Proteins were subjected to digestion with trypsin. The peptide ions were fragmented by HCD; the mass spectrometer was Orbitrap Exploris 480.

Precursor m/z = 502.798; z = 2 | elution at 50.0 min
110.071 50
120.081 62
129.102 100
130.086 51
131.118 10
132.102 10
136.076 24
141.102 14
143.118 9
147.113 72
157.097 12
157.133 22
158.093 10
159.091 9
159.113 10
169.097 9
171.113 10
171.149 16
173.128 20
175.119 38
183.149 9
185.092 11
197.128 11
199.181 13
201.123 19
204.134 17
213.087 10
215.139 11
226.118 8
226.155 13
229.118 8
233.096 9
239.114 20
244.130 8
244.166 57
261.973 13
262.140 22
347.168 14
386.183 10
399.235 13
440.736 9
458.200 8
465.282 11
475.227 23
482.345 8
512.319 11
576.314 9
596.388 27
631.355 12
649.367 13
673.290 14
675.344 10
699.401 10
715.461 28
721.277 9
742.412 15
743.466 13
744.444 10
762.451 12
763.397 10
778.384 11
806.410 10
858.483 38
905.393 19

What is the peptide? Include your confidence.
RLIVGGFDK, 0.98

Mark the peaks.
y1-H2O at 129.102, y1 at 147.113, immonium F at 120.081, y1-NH3 at 130.086, b8 at 858.483, b6 at 596.388, y2 at 262.140, y2-H2O at 244.130, b4 at 482.345